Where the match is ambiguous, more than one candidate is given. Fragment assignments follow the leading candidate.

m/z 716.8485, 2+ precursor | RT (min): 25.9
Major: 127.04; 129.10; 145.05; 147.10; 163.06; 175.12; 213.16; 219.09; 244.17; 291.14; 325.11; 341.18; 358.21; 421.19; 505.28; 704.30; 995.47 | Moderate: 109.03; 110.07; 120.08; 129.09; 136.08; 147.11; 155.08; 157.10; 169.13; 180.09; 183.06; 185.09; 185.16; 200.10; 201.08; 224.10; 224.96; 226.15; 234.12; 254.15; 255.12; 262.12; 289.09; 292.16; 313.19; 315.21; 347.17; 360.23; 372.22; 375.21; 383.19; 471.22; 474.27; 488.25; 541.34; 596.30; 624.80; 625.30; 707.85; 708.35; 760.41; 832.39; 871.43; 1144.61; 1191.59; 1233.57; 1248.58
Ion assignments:
immonium Y	136.08
a2	157.10
y1	175.12
b2	185.09
b3-H2O	224.10
GPV internal	254.15
y3	421.19
y10++	596.30
y11++	624.80
y11++ isotope	625.30
y6	704.30
prec-H2O++	707.85
prec-NH3++	708.35
y7	832.39
y8	995.47
y10	1191.59
Match: SPGPVYKPADMDR (confidence 0.99)
Mods: none
Bonds covered: 7 of 12
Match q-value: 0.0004
Protein: Uncharacterized protein (CHLRE_12g555378v5, A0A2K3D742)
Protein positions: 857-869
Precursor neutral mass: 1431.682 Da
Order not fixed by the main ion series: S1-P2, P4-V5, P8-D10, M11-D12

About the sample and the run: The origin of the sample is Chlamydomonas reinhardtii. Cilia isolated by pH shock deciliation and sucrose gradient; RIPA lysis, acetone precipitation, reduction/alkylation, trypsin digestion in SDC; nano-LC C18 (EASY-nLC1200) on Q Exactive HF-X, DDA top 20 HCD; label-free quantification. Experimental condition: strain: 21gr (CC-1690, mt+); genotype: wild type; material: cilia. For digestion, trypsin was used. The peptide ions were fragmented by HCD.